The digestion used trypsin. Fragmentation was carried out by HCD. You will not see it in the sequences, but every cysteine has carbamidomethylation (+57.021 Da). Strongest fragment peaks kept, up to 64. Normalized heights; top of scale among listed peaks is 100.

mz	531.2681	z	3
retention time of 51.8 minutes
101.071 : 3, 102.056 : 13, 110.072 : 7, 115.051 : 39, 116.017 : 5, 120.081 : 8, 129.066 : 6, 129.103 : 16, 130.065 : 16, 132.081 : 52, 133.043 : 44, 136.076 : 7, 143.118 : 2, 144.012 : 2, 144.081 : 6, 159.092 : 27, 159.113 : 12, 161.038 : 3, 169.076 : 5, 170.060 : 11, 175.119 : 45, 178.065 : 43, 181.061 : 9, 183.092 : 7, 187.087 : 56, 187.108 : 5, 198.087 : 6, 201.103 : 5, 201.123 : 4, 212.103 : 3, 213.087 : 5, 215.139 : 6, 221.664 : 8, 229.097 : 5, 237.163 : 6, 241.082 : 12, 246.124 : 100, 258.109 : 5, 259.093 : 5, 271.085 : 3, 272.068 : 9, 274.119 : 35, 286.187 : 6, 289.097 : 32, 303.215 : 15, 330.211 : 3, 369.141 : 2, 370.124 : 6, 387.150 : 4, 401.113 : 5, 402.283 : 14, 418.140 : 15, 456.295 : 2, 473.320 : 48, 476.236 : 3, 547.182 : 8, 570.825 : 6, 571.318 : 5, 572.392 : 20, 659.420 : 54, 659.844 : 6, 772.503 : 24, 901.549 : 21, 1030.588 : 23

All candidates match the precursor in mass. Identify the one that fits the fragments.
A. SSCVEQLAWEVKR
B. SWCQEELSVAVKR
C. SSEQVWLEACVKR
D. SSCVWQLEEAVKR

It is B, SWCQEELSVAVKR.

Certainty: 0.99
Matched peaks:
175.119  y_1 +R
303.215  y_2 +K
402.283  y_3 +V
473.320  y_4 +A
237.163  y_4^2
572.392  y_5 +V
659.420  y_6 +S
330.211  y_6^2
772.503  y_7 +L
901.549  y_8 +E
1030.588  y_9 +E
659.844  y_11^2 +CQ
274.119  b_2 +SW
286.187  y_2-NH3
456.295  y_4-NH3
570.825  y_10-H2O^2
571.318  y_10-NH3^2
246.124  a_2
159.113  int SV-CO
187.108  int SV
201.123  int LS
241.082  int EE-H2O
258.109  int QE
259.093  int EE
289.097  int CQ
369.141  int QEE-H2O
387.150  int QEE
418.140  int CQE
547.182  int CQEE
101.071  imm Q
102.056  imm E
133.043  imm C(cam)
159.092  imm W